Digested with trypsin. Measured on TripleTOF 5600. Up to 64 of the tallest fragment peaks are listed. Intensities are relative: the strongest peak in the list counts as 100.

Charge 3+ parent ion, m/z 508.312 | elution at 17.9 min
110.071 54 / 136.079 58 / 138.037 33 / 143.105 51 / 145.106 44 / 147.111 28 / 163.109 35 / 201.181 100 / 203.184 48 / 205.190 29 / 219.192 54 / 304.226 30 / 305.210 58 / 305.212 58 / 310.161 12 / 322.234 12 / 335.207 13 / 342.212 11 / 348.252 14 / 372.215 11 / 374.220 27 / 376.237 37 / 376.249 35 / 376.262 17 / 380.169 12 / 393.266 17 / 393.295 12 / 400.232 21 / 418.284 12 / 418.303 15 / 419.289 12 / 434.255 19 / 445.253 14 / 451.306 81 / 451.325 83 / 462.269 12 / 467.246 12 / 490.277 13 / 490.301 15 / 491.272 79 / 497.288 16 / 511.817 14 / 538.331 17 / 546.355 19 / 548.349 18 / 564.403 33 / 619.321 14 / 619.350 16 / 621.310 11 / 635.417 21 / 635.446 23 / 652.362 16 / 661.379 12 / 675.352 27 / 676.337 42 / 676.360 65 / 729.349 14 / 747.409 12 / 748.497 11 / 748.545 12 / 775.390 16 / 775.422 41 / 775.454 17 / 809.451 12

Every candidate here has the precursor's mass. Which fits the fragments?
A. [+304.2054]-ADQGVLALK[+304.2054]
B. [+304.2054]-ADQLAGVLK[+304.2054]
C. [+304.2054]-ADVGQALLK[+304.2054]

A = [+304.2054]-ADQGVLALK[+304.2054]. b and y ions matched in the spectrum: 9 for A, 5 for B and 6 for C.

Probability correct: 99%
Annotation:
m/z 451.33: y1
m/z 564.40: y2
m/z 635.45: y3
m/z 748.55: y4
m/z 376.25: b1
m/z 491.27: b2
m/z 619.32: b3
m/z 676.36: b4
m/z 775.42: b5
m/z 348.25: a1
m/z 305.21: cleaved tag